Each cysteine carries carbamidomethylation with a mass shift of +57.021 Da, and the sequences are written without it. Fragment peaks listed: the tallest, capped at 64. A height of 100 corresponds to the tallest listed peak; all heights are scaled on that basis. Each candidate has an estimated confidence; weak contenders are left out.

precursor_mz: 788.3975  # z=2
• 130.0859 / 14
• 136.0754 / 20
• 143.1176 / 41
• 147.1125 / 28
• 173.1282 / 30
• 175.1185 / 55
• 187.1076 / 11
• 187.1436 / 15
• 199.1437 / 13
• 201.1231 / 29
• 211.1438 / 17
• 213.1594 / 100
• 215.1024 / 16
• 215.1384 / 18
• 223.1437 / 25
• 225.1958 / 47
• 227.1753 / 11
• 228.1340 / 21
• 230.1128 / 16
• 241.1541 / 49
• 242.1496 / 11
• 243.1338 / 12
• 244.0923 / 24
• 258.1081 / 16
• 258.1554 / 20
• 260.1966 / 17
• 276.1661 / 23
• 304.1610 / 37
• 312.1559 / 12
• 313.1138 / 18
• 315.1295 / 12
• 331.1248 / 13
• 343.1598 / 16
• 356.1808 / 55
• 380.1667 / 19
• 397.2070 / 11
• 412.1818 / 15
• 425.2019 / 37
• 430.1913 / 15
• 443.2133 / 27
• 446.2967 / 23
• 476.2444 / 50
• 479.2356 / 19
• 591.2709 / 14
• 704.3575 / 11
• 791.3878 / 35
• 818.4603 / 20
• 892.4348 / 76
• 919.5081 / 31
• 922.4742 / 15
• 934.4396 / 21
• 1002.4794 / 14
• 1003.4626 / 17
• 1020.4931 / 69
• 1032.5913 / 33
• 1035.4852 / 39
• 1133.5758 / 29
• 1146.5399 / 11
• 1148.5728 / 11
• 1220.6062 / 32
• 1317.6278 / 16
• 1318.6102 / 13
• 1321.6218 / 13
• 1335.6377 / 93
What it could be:
1. [Acetyl]-VVDSLQTSLDAETR, confident, 99%
Chemical formula: C65H110N18O27; Monoisotopic mass: 1574.7788 Da; Explained intensity: 58%; Bond coverage: 11 of 13; Residues whose order the peaks leave open: V1-V2, A11-E12
Fragment assignments:
• 130.0859 / 14 "n/a"
• 136.0754 / 20 "n/a"
• 143.1176 / 41 "n/a"
• 147.1125 / 28 "n/a"
• 173.1282 / 30 "int SL-CO"
• 175.1185 / 55 "y1"
• 187.1076 / 11 "int VD-CO"
• 187.1436 / 15 "n/a"
• 199.1437 / 13 "n/a"
• 201.1231 / 29 "int SL"
• 211.1438 / 17 "n/a"
• 213.1594 / 100 "a2"
• 215.1024 / 16 "int VD"
• 215.1384 / 18 "n/a"
• 223.1437 / 25 "b2-H2O"
• 225.1958 / 47 "n/a"
• 227.1753 / 11 "n/a"
• 228.1340 / 21 "n/a"
• 230.1128 / 16 "int QT"
• 241.1541 / 49 "b2"
• 242.1496 / 11 "int LQ"
• 243.1338 / 12 "n/a"
• 244.0923 / 24 "n/a"
• 258.1081 / 16 "n/a"
• 258.1554 / 20 "y2-H2O"
• 260.1966 / 17 "n/a"
• 276.1661 / 23 "y2"
• 304.1610 / 37 "n/a"
• 312.1559 / 12 "n/a"
• 313.1138 / 18 "n/a"
• 315.1295 / 12 "n/a"
• 331.1248 / 13 "n/a"
• 343.1598 / 16 "n/a"
• 356.1808 / 55 "b3"
• 380.1667 / 19 "n/a"
• 397.2070 / 11 "n/a"
• 412.1818 / 15 "n/a"
• 425.2019 / 37 "b4-H2O"
• 430.1913 / 15 "n/a"
• 443.2133 / 27 "b4"
• 446.2967 / 23 "n/a"
• 476.2444 / 50 "y4"
• 479.2356 / 19 "n/a"
• 591.2709 / 14 "y5"
• 704.3575 / 11 "y6"
• 791.3878 / 35 "y7"
• 818.4603 / 20 "n/a"
• 892.4348 / 76 "y8"
• 919.5081 / 31 "n/a"
• 922.4742 / 15 "n/a"
• 934.4396 / 21 "n/a"
• 1002.4794 / 14 "y9-H2O"
• 1003.4626 / 17 "y9-NH3"
• 1020.4931 / 69 "y9"
• 1032.5913 / 33 "n/a"
• 1035.4852 / 39 "n/a"
• 1133.5758 / 29 "y10"
• 1146.5399 / 11 "n/a"
• 1148.5728 / 11 "n/a"
• 1220.6062 / 32 "y11"
• 1317.6278 / 16 "y12-H2O"
• 1318.6102 / 13 "y12-NH3"
• 1321.6218 / 13 "n/a"
• 1335.6377 / 93 "y12"

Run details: The sample analysed here came from Homo sapiens. Proteins were subjected to digestion with trypsin. Acquired with HCD fragmentation.